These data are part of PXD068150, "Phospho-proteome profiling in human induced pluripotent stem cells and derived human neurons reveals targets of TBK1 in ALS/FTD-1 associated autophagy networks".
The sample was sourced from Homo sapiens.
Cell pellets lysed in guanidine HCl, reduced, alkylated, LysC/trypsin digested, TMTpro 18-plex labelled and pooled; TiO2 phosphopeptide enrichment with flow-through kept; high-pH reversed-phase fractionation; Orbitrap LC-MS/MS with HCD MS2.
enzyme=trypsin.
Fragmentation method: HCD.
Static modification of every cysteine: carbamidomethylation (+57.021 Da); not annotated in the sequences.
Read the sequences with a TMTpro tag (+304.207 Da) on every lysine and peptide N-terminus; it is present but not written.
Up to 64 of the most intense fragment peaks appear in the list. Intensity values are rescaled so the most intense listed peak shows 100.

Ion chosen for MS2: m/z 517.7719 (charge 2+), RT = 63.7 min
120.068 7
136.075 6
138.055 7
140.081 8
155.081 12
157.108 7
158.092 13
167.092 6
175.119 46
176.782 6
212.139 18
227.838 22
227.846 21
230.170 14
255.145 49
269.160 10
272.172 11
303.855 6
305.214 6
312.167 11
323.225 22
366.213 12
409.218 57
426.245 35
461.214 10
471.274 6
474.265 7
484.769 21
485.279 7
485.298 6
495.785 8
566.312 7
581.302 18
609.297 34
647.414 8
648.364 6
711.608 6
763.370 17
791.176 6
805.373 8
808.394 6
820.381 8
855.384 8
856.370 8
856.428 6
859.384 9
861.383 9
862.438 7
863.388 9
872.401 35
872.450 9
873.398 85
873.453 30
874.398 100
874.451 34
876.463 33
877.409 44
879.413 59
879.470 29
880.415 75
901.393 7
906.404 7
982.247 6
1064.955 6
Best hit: GSCPGPR
Probability correct: 0.75
What each peak is: y1 175.119, y2 272.172, y4 426.245, b3 609.297, b5 763.370, y1-H2O 157.108, y1-NH3 158.092, y2-NH3 255.145, y3-NH3 312.167, y4-NH3 409.218, a3 581.302, intact tag 305.214